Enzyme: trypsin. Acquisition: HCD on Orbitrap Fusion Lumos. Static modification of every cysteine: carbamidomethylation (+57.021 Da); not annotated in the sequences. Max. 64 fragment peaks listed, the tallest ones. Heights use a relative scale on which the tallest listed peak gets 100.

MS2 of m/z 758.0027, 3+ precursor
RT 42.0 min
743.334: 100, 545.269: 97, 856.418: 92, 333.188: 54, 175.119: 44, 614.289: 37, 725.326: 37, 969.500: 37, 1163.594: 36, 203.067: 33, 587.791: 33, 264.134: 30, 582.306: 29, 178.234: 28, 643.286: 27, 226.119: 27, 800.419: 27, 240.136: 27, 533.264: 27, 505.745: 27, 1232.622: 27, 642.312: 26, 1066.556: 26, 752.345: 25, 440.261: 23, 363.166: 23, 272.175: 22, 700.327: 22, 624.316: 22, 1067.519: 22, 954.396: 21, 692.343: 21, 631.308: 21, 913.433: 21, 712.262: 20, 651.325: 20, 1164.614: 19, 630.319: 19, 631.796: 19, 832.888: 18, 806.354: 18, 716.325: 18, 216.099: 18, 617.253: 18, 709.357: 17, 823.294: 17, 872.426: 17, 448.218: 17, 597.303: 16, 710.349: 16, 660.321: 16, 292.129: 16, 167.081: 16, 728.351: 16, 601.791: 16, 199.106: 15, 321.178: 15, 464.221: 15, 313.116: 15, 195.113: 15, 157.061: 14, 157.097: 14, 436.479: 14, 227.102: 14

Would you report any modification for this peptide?
The answer is yes: phosphorylation on S9 and phosphorylation on S15.

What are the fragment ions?
| m/z | ion |
|---|---|
| 175.119 | y1 |
| 333.188 | y3 |
| 448.218 | y4 |
| 545.269 | y5 |
| 712.262 | y6 |
| 954.396 | y8 |
| 203.067 | b2 |
| 617.253 | b6 |
| 716.325 | b7 |
| 216.099 | y4-NH3 2+ |
| 264.134 | y5-H2O 2+ |
| 614.289 | y6-H3PO4 |
| 743.334 | y7-H3PO4 |
| 823.294 | y7-H2O |
| 856.418 | y8-H3PO4 |
| 969.500 | y9-H3PO4 |
| 1066.556 | y10-H3PO4 |
| 582.306 | y11-H3PO4 2+ |
| 913.433 | b9-H3PO4 |
| 505.745 | b10-H3PO4 2+ |
| 195.113 | int. PP |

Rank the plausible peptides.
SDSQQAVKS(ph)PPLLES(ph)PDASR (very high)